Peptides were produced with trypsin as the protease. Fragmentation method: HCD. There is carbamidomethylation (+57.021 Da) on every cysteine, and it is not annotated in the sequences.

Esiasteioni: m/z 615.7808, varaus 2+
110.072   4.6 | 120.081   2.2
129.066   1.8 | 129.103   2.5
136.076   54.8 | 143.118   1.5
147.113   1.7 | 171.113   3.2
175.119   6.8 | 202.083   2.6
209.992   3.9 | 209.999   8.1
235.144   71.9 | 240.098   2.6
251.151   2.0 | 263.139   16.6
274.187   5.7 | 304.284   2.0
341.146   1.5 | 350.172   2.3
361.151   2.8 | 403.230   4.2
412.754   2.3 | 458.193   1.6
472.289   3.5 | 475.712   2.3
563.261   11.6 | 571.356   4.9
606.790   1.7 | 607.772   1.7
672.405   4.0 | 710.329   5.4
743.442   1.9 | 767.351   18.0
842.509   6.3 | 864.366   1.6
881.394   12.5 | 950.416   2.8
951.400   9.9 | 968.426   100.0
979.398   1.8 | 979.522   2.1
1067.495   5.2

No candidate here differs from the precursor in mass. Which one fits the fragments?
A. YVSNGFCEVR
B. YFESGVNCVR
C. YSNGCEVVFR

YVSNGFCEVR, option A. b and y ions matched: 11 for A, 3 for B and 2 for C.

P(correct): 99%
Labelled peaks: y1 175.119 | y2 274.187 | y3 403.230 | y4 563.261 | y5 710.329 | y6 767.351 | y7 881.394 | y8 968.426 | y9 1067.495 | b2 263.139 | b3 350.172 | y7-NH3 864.366 | y8-H2O 950.416 | y8-NH3 951.400 | y8-H2O 2+ 475.712 | a2 235.144 | internal SN 202.083 | F immonium 120.081 | Y immonium 136.076